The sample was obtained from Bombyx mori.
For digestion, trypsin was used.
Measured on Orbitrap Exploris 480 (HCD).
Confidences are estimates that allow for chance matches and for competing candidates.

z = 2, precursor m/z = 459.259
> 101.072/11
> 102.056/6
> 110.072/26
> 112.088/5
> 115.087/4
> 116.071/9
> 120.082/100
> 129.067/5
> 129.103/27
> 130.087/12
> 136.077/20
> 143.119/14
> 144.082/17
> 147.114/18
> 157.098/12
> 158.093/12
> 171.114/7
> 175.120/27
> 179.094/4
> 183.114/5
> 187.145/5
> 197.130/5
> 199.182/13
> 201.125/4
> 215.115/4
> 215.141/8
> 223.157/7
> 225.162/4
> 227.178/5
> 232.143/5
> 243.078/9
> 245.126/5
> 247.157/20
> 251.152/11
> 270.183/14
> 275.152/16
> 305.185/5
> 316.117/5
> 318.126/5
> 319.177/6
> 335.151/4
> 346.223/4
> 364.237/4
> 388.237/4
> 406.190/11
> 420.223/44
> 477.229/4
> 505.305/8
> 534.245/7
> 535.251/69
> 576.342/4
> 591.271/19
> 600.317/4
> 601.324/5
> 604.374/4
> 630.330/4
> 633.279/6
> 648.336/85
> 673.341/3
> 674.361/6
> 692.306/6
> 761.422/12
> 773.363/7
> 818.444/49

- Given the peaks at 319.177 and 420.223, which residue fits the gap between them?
  A residue mass of 101.048, that of threonine (T), matches the observed gap of 101.046.

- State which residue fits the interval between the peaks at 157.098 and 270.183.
  The spacing comes out at 113.085. That corresponds to leucine or isoleucine (L/I), residue mass 113.084.

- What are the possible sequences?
  1. VGILDTSGR (confident)

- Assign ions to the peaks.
  112.09: imm. R-17; 129.10: a(2); 143.12: internal GI-28; 157.10: b(2); 158.09: y(1)-17; 171.11: internal GI; 175.12: y(1); 199.18: internal IL-28; 215.12: y(2)-17; 227.18: internal IL; 232.14: y(2); 270.18: b(3); 319.18: y(3); 420.22: y(4); 535.25: y(5); 630.33: y(6)-18; 648.34: y(6); 761.42: y(7); 818.44: y(8)

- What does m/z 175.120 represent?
  m/z 175.120, ion y(1), the last residue (R), charge 1+.

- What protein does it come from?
  Gem-associated protein 5 (A0A8R2DLY2), residues 594 to 602.

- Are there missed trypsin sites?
  The peptide contains none.